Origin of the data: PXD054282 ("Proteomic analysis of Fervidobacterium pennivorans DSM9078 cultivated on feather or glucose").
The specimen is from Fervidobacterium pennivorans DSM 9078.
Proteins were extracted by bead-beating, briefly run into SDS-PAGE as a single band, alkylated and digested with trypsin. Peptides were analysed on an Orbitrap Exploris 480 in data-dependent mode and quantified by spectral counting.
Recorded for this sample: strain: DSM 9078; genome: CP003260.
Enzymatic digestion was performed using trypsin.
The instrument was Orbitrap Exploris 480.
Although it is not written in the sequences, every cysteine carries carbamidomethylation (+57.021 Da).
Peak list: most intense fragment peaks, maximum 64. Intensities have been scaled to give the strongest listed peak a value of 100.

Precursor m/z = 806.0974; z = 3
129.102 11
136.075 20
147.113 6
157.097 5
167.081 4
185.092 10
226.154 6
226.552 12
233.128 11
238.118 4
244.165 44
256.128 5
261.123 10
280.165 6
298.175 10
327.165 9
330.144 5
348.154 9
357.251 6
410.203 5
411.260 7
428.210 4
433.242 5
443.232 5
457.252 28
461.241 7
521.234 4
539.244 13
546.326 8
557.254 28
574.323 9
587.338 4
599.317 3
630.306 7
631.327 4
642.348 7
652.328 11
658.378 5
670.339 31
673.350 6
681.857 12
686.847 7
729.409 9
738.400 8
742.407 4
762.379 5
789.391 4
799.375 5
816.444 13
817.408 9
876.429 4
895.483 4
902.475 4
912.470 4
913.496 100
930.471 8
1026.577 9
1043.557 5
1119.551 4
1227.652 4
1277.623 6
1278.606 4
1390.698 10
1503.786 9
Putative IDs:
#1 YPSLLGMNKDGTLIPSAATEIPK (99%)
PTMs: none
Formula: C108H178N26O34S
Precursor error: -0.7 ppm
Share of listed intensity explained: 74%
From protein: ABC-type dipeptide transport system, periplasmic component (Ferpe_1462, H9UDD8)
Organism: Fervidobacterium pennivorans
Neutral mass: 2415.270 Da
Residues whose order the peaks leave open: Y1-P2, G6-M7, K9-D10, G11-T12, T19-E20
Explained peaks: y1-H2O at 129.102; imm Y at 136.075; y1 at 147.113; PS-CO internal at 157.097; PS-H2O internal at 167.081; PS internal at 185.092; y2-H2O at 226.154; a2 at 233.128; PSA-H2O internal at 238.118; y2 at 244.165; PSA internal at 256.128; b2 at 261.123; PSL-H2O internal at 280.165; PSL internal at 298.175; PSAA internal at 327.165; b3-H2O at 330.144; b3 at 348.154; y3 at 357.251; PSLL internal at 411.260; a4 at 433.242; b4-H2O at 443.232; y9++ at 457.252; b4 at 461.241; a5 at 546.326; PSAATE internal at 557.254; b5 at 574.323; y5 at 587.338; PSLLGM internal at 599.317; b12-H2O++ at 630.306; y6 at 658.378; b13-H2O++ at 686.847; y7 at 729.409; b7 at 762.379; y8 at 816.444; b8 at 876.429; y9-H2O at 895.483; y9 at 913.496; y10 at 1026.577; b10 at 1119.551; b12 at 1277.623; b13 at 1390.698; b14 at 1503.786